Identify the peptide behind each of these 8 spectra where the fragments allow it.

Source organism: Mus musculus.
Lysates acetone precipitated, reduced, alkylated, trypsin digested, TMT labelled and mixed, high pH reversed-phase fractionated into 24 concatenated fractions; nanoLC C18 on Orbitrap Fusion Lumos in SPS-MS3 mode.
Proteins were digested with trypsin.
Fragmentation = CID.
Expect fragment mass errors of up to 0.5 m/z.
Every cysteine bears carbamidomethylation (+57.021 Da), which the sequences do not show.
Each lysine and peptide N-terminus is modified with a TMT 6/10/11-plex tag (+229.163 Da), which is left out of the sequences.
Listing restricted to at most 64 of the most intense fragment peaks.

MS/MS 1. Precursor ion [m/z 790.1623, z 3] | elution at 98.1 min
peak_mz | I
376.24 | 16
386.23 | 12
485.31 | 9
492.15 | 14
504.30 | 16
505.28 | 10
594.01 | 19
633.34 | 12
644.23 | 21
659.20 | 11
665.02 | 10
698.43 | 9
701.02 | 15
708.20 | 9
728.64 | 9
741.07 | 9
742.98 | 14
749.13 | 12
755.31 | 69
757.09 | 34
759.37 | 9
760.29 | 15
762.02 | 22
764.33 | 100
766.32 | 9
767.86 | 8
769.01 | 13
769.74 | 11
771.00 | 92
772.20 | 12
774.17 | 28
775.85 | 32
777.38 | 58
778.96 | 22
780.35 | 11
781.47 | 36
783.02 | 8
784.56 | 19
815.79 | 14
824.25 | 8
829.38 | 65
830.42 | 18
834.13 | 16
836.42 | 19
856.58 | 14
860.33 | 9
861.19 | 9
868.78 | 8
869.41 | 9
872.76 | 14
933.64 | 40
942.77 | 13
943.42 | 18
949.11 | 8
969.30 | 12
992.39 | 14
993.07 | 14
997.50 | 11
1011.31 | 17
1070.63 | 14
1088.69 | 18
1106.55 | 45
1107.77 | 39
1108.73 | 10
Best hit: unidentified

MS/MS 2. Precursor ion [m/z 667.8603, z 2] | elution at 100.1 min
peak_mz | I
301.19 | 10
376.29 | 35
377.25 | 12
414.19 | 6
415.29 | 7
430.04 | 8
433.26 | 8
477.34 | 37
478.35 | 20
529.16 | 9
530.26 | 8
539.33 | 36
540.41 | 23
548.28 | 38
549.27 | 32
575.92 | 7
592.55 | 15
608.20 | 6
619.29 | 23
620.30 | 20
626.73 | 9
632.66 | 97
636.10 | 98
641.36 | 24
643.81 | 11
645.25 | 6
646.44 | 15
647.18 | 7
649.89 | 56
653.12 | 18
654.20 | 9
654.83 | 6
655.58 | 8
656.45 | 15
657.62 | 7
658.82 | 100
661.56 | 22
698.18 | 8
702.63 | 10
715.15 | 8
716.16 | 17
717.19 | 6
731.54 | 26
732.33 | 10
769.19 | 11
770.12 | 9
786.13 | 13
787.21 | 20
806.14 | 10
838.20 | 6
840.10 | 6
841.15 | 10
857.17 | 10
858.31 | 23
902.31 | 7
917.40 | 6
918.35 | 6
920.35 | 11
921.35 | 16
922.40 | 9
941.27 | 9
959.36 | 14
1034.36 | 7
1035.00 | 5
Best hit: FTAS[+79.9663]VSGK (confidence 0.60); or FTASVS[+79.9663]GK (confidence 0.30)
These differ only in where the modification sits.
Annotated peaks under the best match: y1 = 376.29; y2 = 433.26; y4 = 619.29; y5 = 786.13; y6 = 857.17; b4 = 716.16; b6 = 902.31; b7 = 959.36; y2-H2O = 415.29; b4-H2O = 698.18; b7-H2O or y7-NH3 = 941.27; parent-H2O^2+ = 658.82

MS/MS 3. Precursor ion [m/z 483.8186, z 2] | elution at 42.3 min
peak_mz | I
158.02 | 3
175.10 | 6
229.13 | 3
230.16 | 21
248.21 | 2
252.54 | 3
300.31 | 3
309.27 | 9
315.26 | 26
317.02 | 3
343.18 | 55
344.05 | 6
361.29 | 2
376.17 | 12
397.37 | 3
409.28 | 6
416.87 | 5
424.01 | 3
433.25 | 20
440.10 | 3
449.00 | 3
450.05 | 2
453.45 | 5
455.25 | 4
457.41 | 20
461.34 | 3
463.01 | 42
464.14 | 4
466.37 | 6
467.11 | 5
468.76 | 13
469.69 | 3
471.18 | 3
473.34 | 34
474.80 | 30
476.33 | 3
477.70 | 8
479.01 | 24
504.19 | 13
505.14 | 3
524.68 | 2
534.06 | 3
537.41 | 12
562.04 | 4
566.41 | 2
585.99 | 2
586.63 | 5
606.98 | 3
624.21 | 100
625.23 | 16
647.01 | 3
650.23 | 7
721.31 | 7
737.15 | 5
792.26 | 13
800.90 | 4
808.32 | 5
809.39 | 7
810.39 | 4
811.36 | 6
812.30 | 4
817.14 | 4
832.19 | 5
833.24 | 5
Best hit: IPPIAAR (confidence 0.55)
Annotated peaks: y1 = 175.10; y3 = 317.02; y6 = 624.21; b1 = 343.18; b2 = 440.10; b3 = 537.41; b4 = 650.23; b5 = 721.31; b6 = 792.26; y1-NH3 = 158.02; a1 = 315.26; parent-H2O^2+ = 474.80; y6 isotope = 625.23

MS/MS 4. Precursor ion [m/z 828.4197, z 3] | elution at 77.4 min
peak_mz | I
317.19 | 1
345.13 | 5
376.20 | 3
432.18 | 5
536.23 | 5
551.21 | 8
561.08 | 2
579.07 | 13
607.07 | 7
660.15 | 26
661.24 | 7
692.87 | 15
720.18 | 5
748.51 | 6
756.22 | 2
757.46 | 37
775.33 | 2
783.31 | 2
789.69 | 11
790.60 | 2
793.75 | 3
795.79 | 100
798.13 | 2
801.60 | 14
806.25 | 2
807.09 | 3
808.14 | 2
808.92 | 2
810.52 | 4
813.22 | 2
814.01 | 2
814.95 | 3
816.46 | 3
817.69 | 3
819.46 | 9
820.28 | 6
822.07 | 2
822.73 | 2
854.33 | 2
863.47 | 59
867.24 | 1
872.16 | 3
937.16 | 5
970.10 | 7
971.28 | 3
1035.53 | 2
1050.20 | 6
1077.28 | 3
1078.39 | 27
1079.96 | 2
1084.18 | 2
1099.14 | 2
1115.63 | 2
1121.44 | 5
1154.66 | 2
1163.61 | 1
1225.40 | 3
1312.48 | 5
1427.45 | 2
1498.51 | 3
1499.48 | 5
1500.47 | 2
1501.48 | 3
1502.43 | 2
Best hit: no confident match

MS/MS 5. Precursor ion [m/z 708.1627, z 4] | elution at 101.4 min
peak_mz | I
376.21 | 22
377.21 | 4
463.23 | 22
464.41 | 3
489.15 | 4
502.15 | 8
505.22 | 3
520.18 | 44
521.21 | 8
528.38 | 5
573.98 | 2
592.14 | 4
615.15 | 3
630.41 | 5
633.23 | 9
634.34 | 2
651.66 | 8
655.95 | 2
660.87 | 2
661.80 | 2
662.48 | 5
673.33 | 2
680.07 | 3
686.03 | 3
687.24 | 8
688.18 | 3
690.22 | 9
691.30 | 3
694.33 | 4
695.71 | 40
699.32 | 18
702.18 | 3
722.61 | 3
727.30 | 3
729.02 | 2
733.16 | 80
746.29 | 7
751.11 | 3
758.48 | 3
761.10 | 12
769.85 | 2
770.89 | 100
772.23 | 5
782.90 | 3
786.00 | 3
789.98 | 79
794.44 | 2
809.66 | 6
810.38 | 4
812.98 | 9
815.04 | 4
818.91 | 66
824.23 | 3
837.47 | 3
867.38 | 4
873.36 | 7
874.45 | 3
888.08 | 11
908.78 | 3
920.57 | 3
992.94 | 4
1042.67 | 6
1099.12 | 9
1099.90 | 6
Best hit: DHPDRELIDPFPIPLVIIGSK (confidence 0.95)
Calculated mass: 2828.6206 Da; Backbone bonds with an ion: 9 of 20; Taxon: Mus musculus
Annotated peaks: y1 = 376.21; y2 = 463.23; y3 = 520.18; y4 = 633.23; y13^2+ = 812.98; b4 = 694.33; b13^2+ = 888.08; b15^2+ = 992.94; b16^3+ = 695.71; b17^2+ = 1099.12; b17^3+ = 733.16; b18^3+ = 770.89; b19^3+ = 789.98; b20^3+ = 818.91; y3-H2O = 502.15; y1 isotope = 377.21; y2 isotope = 464.41; y3 isotope = 521.21; y4 isotope = 634.34

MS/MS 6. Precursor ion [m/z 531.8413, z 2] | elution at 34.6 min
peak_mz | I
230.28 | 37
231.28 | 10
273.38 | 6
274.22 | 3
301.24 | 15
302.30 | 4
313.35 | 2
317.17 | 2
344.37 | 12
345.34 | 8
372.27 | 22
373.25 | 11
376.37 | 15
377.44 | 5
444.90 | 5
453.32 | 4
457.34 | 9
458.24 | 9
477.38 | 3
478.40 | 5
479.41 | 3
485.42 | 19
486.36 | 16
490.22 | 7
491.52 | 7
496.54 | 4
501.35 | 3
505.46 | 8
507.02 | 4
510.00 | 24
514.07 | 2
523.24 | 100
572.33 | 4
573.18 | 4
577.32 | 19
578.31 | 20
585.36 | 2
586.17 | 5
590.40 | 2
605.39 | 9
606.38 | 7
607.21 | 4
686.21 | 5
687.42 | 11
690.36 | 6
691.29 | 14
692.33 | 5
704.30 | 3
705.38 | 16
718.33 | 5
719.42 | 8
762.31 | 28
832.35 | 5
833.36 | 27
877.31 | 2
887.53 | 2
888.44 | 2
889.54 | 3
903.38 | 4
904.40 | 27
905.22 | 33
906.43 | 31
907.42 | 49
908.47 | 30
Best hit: no peptide assigned

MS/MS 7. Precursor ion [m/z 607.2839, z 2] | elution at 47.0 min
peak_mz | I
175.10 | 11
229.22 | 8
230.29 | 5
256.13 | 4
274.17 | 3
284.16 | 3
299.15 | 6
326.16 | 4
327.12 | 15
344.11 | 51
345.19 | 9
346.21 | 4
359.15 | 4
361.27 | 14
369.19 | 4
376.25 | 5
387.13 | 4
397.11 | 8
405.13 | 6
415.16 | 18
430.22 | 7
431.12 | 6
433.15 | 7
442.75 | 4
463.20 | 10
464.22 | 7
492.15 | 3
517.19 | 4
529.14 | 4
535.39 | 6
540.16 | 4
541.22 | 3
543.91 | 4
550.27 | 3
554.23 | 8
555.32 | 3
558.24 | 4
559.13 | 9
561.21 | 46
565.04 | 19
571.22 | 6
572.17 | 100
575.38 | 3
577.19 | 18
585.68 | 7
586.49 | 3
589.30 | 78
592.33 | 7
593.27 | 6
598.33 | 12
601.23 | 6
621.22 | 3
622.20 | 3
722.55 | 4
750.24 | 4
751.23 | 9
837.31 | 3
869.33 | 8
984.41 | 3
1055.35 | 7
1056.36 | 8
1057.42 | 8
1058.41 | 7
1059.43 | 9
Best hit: unassigned

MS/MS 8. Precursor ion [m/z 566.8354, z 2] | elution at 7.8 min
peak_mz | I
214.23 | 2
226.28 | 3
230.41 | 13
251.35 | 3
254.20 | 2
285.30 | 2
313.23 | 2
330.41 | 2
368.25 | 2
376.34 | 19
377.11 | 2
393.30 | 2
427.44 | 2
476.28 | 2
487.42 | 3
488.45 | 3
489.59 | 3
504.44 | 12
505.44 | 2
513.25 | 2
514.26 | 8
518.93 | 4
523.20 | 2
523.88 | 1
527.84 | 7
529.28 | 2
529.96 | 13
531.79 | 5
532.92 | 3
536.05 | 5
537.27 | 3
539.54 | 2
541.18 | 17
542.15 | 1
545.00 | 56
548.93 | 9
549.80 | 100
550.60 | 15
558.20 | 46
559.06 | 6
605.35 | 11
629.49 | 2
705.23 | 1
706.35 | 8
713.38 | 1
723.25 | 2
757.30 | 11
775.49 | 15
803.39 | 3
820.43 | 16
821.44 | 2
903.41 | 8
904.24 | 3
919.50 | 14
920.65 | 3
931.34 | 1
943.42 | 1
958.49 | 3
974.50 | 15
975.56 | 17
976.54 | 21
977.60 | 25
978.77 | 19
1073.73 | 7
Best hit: TRASEALR (confidence 0.35)
Annotated peaks: y4 = 488.45; b2 = 487.42; b7 = 958.49; b3-NH3 = 541.18; b5-NH3 = 757.30; b3-NH3 isotope = 542.15